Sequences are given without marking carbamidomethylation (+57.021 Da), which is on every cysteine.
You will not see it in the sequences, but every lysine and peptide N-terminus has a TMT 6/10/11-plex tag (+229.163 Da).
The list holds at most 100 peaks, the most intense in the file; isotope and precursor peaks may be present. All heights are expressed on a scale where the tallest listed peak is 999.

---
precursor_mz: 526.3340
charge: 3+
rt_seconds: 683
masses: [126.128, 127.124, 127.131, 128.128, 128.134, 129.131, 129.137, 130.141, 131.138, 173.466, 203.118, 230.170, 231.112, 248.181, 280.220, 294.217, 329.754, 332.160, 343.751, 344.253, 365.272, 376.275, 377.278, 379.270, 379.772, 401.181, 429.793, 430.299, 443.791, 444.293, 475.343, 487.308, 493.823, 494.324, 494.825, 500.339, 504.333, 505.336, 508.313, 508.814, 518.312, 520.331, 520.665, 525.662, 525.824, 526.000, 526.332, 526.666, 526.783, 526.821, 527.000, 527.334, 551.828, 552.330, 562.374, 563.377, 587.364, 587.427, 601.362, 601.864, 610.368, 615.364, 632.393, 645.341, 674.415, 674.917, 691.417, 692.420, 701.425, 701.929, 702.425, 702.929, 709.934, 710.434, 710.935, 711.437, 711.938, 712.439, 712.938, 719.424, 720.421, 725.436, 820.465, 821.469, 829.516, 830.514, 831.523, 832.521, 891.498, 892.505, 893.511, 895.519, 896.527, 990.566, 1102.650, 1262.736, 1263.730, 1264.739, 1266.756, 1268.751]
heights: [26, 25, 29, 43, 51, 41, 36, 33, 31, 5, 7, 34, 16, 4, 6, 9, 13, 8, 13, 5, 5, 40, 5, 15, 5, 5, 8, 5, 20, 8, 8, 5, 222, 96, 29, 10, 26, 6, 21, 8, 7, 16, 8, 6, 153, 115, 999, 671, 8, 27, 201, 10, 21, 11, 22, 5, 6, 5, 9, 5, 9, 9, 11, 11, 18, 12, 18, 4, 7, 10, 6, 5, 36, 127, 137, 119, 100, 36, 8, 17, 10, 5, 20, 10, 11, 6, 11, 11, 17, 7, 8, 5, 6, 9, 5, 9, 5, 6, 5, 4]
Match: KVAEESVK (prob. 99%)
PTMs: only the fixed ones; Theoretical neutral mass: 1575.9804 Da; Protein: Cytochrome b-c1 complex subunit 2, mitochondrial (CTHT_0007240, G0RYM7); Taxon: Chaetomium thermophilum; Residues the ladder does not order: none
Labelled peaks: 376.275 is y1 | 475.343 is y2 | 562.374 is y3 | 691.417 is y4 | 820.465 is y5 | 891.498 is y6 | 990.566 is y7 | 587.427 is b1 | 294.217 is b1++ | 343.751 is b2++ | 379.270 is b3++ | 443.791 is b4++ | 508.313 is b5++ | 1102.650 is b6 | 551.828 is b6++ | 601.362 is b7++ | 520.331 is precursor-H2O+++ | 526.332 is precursor+++ | 230.170 is tag ion | 126.128 is reporter ion | 127.124 is reporter ion | 127.131 is reporter ion | 128.128 is reporter ion | 128.134 is reporter ion | 129.131 is reporter ion | 129.137 is reporter ion | 130.141 is reporter ion | 131.138 is reporter ion | 344.253 is b2++ 13C | 377.278 is y1 13C | 379.772 is b3++ 13C | 444.293 is b4++ 13C | 508.814 is b5++ 13C | 520.665 is precursor-H2O+++ 13C | 526.666 is precursor+++ 13C | 527.000 is precursor+++ 13C2 | 527.334 is precursor+++ 13C3 | 552.330 is b6++ 13C | 563.377 is y3 13C | 601.864 is b7++ 13C | 692.420 is y4 13C | 821.469 is y5 13C | 892.505 is y6 13C | 893.511 is y6 13C2

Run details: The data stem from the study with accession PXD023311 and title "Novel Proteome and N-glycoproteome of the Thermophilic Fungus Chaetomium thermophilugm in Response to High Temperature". The biological material was derived from Thermochaetoides thermophila. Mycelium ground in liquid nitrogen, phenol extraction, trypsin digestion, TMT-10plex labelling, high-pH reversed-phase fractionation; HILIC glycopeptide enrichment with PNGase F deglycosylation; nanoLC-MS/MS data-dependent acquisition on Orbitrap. Experimental condition: strain: CGMCC 3.17990; material: mycelium; medium: CCM medium; time: 3 days growth; temperature: 30, 50 and 55 °C mixed in one TMT set; fraction: 1. The digest was prepared with trypsin. Acquired on Q Exactive Plus with HCD.